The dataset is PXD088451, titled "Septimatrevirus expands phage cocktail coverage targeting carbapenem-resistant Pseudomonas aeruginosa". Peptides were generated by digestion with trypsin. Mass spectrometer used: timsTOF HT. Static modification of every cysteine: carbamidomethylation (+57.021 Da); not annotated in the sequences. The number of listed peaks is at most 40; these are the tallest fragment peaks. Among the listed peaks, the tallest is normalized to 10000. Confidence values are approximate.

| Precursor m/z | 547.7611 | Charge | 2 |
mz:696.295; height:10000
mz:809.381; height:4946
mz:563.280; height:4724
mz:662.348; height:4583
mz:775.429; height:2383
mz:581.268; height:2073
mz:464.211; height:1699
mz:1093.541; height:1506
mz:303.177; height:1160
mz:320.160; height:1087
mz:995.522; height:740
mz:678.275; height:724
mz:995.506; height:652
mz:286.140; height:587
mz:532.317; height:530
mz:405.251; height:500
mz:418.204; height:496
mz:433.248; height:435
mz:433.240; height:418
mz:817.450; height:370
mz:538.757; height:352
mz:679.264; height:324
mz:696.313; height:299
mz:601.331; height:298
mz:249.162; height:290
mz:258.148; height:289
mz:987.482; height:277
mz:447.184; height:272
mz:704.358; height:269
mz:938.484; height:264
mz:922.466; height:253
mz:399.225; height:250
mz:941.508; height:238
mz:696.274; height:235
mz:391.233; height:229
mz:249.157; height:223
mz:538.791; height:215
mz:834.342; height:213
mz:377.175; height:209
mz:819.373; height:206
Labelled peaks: y2 +QR = 303.18, y3 +D = 418.20, y4 +Y = 581.27, y5 +D = 696.30, y6 +I = 809.38, y7 +L = 922.47, b3 +DGL = 286.14, b4 +I = 399.23, y5-NH3 = 679.26, a3 = 258.15, parent-H2O²⁺ = 538.76
Best match: DGLIDYDQR 0.99
Modified residues: none; Chemical formula: C46H71N13O18; Calculated mass: 1093.5040 Da; Mass error: +3.3 ppm; Matched intensity: 46%; Backbone bonds with an ion: 6 of 8; Observed mass: 1093.508 Da
Probably mixed in: VGYIVVSSDR (2+, m/z 547.80): b3 = 320.16, b4 = 433.25, y4 = 464.21, b5 = 532.32, y5 = 563.28, y6 = 662.35, y7 = 775.43, y9 = 995.52